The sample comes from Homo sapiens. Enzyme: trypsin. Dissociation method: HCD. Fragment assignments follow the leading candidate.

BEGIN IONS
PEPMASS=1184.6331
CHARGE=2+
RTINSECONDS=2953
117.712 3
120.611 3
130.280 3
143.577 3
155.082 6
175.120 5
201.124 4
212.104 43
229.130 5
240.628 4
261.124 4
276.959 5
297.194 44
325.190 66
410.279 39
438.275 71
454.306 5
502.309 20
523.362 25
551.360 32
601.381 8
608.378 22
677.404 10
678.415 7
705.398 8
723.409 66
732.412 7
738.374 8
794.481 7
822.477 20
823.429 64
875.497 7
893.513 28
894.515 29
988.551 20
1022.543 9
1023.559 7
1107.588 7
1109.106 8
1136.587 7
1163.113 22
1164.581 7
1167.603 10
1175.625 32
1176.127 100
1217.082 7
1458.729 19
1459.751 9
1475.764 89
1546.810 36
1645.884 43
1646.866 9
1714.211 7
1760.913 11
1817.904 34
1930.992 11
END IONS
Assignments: y1 +R 175.120 | y4 +GR[Deamidated]I 502.309 | y5 +V 601.381 | y9 988.551 | y13 1475.764 | y13²⁺ 738.374 | y14 +A 1546.810 | y15 +V 1645.884 | y15²⁺ 823.429 | y16 +D 1760.913 | y17 +G 1817.904 | y18 +L 1930.992 | y19²⁺ +L 1022.543 | y21²⁺ +GL 1107.588 | b2 +PG 155.082 | b3 +G 212.104 | b4 +L 325.190 | b5 +L 438.275 | b6 +L 551.360 | b7 +G 608.378 | b8 +D 723.409 | b9 +V 822.477 | b10 +A 893.513 | y13-NH3 1458.729 | b8-H2O 705.398 | b10-H2O 875.497 | a4 297.194 | a5 410.279 | a6 523.362 | a9 794.481 | precursor-H2O²⁺ 1175.625 | precursor-NH3²⁺ 1176.127 | internal-TV 201.124 | b10 M+1 894.515
Candidate peptides:
1. PGGLLLGDVAPNFEANTTVGR[Deamidated]IR: strong
Modifications: citrullination on R21
Formula: C104H170N30O33
Calculated mass: 2367.2547 Da
Error: -1.3 ppm
Explained intensity: 87%
Protein match: Peroxiredoxin-6 (PRDX6, P30041)
Location: 2-24
Residues whose order the peaks leave open: P1-G2, P11-E14, A15-T18, G20-I22